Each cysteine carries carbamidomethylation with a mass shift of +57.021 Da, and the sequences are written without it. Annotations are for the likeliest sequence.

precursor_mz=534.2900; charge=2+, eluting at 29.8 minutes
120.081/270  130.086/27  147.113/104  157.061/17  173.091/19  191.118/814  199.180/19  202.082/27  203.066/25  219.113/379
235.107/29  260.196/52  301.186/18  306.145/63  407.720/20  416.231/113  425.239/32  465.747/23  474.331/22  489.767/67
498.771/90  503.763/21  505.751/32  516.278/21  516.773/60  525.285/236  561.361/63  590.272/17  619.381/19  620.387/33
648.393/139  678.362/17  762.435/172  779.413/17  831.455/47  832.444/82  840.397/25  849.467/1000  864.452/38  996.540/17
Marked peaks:
m/z 147.113: y1
m/z 260.196: y2
m/z 474.331: y4
m/z 561.361: y5
m/z 648.393: y6
m/z 762.435: y7
m/z 849.467: y8
m/z 425.239: y8++
m/z 996.540: y9
m/z 498.771: y9++
m/z 219.113: b2
m/z 306.145: b3
m/z 130.086: y1-NH3
m/z 831.455: y8-H2O
m/z 832.444: y8-NH3
m/z 416.231: y8-H2O++
m/z 489.767: y9-H2O++
m/z 191.118: a2
m/z 525.285: precursor-H2O++
m/z 202.082: internal-SN
m/z 235.107: internal-FS
m/z 120.081: F immonium
Ranked matches:
- AFSNSSTLIK [0.99]
PTMs: none; Cleavages seen: 8 of 9; Precursor neutral mass: 1066.565 Da; Order not fixed by the main ion series: T7-L8

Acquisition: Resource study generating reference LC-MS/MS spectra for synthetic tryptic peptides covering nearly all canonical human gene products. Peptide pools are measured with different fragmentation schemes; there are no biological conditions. Experimental condition: run type: standard. Fragmented by HCD. Sample: chemically synthesised peptides.